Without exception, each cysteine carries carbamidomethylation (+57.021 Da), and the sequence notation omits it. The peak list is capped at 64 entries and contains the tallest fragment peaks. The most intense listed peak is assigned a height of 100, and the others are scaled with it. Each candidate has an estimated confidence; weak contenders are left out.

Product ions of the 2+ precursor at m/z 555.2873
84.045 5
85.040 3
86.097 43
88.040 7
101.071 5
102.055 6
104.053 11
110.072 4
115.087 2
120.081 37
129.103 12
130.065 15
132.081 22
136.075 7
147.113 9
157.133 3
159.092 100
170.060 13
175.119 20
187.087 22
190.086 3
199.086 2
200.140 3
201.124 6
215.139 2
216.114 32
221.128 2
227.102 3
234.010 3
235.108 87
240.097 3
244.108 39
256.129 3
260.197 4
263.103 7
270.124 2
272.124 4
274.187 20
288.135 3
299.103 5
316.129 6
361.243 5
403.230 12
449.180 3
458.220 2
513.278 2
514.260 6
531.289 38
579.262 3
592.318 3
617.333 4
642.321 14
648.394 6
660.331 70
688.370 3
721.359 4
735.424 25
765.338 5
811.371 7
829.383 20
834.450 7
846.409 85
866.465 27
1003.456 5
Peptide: GWMSSSLTLK (confidence 0.98)
PTMs: none
Elemental formula: C49H80N12O15S
Error: +1.2 ppm
Backbone bonds with an ion: 6 of 9
From protein: Basal cell adhesion molecule (Bcam, Q9ESS6)
Position in protein: 497-506
Observed mass: 1108.560 Da
Residues whose order the peaks leave open: G1-W2, S5-L7
Peak labels: immonium L/I = 86.10 | immonium M = 104.05 | y1-H2O+ = 129.10 | y1+ = 147.11 | immonium W = 159.09 | a2+ = 216.11 | b2+ = 244.11 | y2+ = 260.20 | y3+ = 361.24 | y6+ = 648.39 | y7+ = 735.42 | y8+ = 866.47
Likely co-fragmented peptide: DFWEQEVR [z=2] - y1+ = 175.12 | b2+ = 263.10 | y2+ = 274.19 | y3+ = 403.23 | b3+ = 449.18 | y4+ = 531.29 | y5+ = 660.33 | y6+ = 846.41

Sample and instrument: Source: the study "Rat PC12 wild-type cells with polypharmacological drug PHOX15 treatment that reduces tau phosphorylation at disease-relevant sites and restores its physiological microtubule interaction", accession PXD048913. This one is from Rattus norvegicus. NGF-differentiated PC12 cells were lysed in 8 M urea, reduced, alkylated and digested with trypsin/Lys-C; phosphopeptides were enriched with TiO2. Nano-LC on a PepMap C18 column, 180 min gradient, Q Exactive, label-free quantification. Protein digestion was performed with trypsin. Instrument: Q Exactive.